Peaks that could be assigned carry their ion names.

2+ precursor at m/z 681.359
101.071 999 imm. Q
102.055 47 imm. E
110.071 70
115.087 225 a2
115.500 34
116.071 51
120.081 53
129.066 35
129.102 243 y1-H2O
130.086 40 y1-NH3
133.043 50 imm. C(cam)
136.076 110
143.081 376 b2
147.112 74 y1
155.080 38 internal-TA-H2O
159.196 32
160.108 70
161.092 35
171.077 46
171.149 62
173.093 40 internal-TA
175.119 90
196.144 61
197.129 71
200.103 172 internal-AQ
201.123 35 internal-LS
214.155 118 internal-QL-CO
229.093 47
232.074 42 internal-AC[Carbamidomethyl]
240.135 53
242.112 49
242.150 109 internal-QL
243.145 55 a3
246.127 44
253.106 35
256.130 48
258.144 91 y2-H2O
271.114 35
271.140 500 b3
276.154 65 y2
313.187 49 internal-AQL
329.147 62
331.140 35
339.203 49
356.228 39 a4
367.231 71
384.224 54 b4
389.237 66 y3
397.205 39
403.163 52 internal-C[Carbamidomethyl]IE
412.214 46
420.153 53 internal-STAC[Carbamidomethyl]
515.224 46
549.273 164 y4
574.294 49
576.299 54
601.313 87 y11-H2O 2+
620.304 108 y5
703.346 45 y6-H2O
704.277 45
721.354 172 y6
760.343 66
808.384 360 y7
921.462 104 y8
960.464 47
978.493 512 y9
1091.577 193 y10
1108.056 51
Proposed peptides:
  AAQLGLSTAC[Carbamidomethyl]IEK	very high, 99%
PTMs: carbamidomethylation on C10
Molecular formula: C57H100N16O20S

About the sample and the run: The digest was prepared with trypsin. Spectra were acquired by HCD fragmentation; the instrument was Q Exactive.